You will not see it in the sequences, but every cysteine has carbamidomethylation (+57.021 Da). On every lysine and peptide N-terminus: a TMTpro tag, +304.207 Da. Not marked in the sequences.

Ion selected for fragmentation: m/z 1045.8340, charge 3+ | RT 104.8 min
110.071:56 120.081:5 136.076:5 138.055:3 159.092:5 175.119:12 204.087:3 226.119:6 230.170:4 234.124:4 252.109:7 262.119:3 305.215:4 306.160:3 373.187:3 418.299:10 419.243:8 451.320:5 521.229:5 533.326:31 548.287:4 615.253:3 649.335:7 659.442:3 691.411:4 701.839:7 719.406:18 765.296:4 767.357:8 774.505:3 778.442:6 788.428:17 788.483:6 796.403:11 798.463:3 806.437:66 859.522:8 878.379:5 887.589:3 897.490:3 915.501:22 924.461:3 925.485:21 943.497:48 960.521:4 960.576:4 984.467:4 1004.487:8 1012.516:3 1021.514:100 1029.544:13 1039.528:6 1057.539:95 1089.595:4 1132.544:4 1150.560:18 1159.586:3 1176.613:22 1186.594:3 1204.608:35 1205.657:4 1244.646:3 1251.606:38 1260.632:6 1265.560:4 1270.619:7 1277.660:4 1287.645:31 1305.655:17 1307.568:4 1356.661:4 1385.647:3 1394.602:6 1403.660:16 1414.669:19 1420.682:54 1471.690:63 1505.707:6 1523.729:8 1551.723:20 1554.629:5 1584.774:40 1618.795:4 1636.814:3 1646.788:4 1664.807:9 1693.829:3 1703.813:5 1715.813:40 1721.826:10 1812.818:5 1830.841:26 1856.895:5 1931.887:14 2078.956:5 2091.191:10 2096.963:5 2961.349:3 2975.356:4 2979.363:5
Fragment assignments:
175.119  y1 +R
306.160  y2 +M
419.243  y3 +L
548.287  y4 +E
649.335  y5 +T
796.403  y6 +F
924.461  y7 +Q
1021.514  y8 +P
1150.560  y9 +E
1251.606  y10 +T
1414.669  y11 +Y
1471.690  y12 +G
1584.774  y13 +L
1715.813  y14 +M
1830.841  y15 +N[+0.9840]
1931.887  y16 +T
2078.956  y17 +F
418.299  b1 +L
533.326  b2 +D
719.406  b3 +W
806.437  b4 +S
943.497  b5 +H
1057.539  b6 +N
1204.608  b7 +F
1305.655  b8 +T
1420.682  b9 +N[+0.9840]
1551.723  b10 +M
1664.807  b11 +L
1721.826  b12 +G
1004.487  y8-NH3
1132.544  y9-H2O
1812.818  y15-H2O
788.428  b4-H2O
925.485  b5-H2O
1039.528  b6-H2O
1186.594  b7-H2O
1287.645  b8-H2O
1403.660  b9-NH3
701.839  b9-H2O(2+)
767.357  b10-H2O(2+)
1646.788  b11-H2O
1703.813  b12-H2O
984.467  b14-H2O(2+)
2096.963  b15-H2O
691.411  a3
778.442  a4
915.501  a5
1029.544  a6
1176.613  a7
1277.660  a8
1523.729  a10
1636.814  a11
1693.829  a12
226.119  int(PQ)
234.124  int(NF-CO)
252.109  int(HN)
262.119  int(NF)
373.187  int(PQF)
110.071  imm. H
120.081  imm. F
136.076  imm. Y
159.092  imm. W
305.215  intact tag
What it could be:
#1 LDWSHNFTN[+0.9840]MLGYTEPQFTELMR, probability 99%
Molecular formula: C135[13C]7H208N32[15N]2O42S2
Monoisotopic mass: 3134.4802 Da
Share of listed intensity explained: 87%
Cleavages seen: 22 of 22
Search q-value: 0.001
Observed mass: 3134.480 Da

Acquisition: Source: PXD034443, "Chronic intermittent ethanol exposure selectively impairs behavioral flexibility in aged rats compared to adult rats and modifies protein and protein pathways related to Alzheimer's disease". Taxon: Rattus norvegicus. Conditions of this sample: material: hippocampus; time: young adult (8 weeks old at start); tmt mix: ethanol gavage and water gavage rats; fraction: 4. Proteins were digested with trypsin. MS/MS acquired on Q Exactive HF.